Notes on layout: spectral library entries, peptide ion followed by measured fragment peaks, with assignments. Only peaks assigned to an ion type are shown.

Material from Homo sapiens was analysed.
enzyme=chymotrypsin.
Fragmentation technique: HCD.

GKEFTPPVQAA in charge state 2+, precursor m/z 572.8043
```
582.3264  100% [y6]
120.0811  48% [immonium F]
856.4586  46% [b8]
161.0925  39% [y2]
563.2842  34% [b5]
422.2413  29% [internal PPVQ]
984.5166  26% [b9]
545.2736  25% [b5-H2O]
271.1408  25% [y3-H2O]
379.1989  23% [b7++]
838.4478  16% [b8-H2O]
370.1935  13% [b7-H2O++]
330.6722  12% [b6++]
186.1242  12% [b2]
294.1821  12% [internal PPV]
493.2784  11% [internal PPVQA]
660.3375  11% [b6]
519.2760  11% [b10-H2O++]
289.1516  11% [y3]
483.7576  10% [b9-H2O++]
492.7632  9% [b9++]
```
How sure: confident, 99%

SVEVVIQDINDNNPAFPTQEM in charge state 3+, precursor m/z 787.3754
```
605.2614  100% [y5]
415.2198  89% [b4]
261.0908  75% [y2-H2O]
316.1511  75% [b3]
514.2883  68% [b5]
456.2100  49% [internal PTQE]
187.1080  46% [b2]
327.1670  42% [internal PTQ]
159.1131  39% [a2]
920.4194  30% [y8]
752.3297  30% [y6]
309.1564  30% [internal PTQ-H2O]
496.2780  26% [b5-H2O]
201.1237  25% [internal VE-CO]
229.1187  21% [internal VE]
627.3725  20% [b6]
279.1015  19% [y2]
258.1089  18% [internal QE]
328.1875  17% [internal VEV]
870.4579  17% [b8]
397.2092  16% [b4-H2O]
389.1497  15% [y3-H2O]
1440.6975  15% [b13]
587.2505  15% [y5-H2O]
387.2248  14% [a4]
588.2350  13% [y5-NH3]
357.1776  12% [internal IQD]
407.1607  12% [y3]
230.1138  12% [internal TQ]
486.2935  12% [a5]
1423.6720  11% [b13-NH3]
609.3620  10% [b6-H2O]
199.1080  10% [internal PT]
181.0974  10% [internal PT-H2O]
642.3264  10% [internal PAFPTQ]
242.1505  9% [internal IQ]
169.0974  9% [b2-H2O]
755.4307  8% [b7]
```
How sure: confident, 99%

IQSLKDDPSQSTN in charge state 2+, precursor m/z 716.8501
```
242.1506  100% [b2]
1191.5521  86% [y11]
133.0611  60% [y1]
800.4174  59% [b7]
234.1091  57% [y2]
1112.5613  45% [b10]
633.2861  41% [y6]
225.1240  33% [b2-NH3]
1174.5278  28% [y11-NH3]
329.1830  27% [b3]
984.5027  25% [b9]
321.1416  23% [y3]
991.4354  20% [y9]
189.0875  19% [internal ST]
591.2956  19% [b11-H2O++]
303.1309  19% [y3-H2O]
216.0984  18% [y2-H2O]
1199.5935  17% [b11]
966.4918  15% [b9-H2O]
217.0825  15% [y2-NH3]
311.1724  14% [b3-H2O]
424.2570  12% [b4-H2O]
313.1517  12% [internal PSQ]
685.3878  11% [b6]
547.7795  11% [b10-H2O++]
1104.5199  11% [y10]
616.2599  11% [y6-NH3]
1181.5831  10% [b11-H2O]
1094.5505  10% [b10-H2O]
1173.5414  9% [y11-H2O]
556.7845  8% [b10++]
171.0768  8% [internal ST-H2O]
295.1411  7% [internal PSQ-H2O]
600.3009  7% [b11++]
214.1556  7% [a2]
449.2007  6% [y4]
782.4069  6% [b7-H2O]
161.0925  6% [internal ST-CO]
431.1901  6% [y4-H2O]
442.2677  6% [b4]
```
How sure: confident, 99%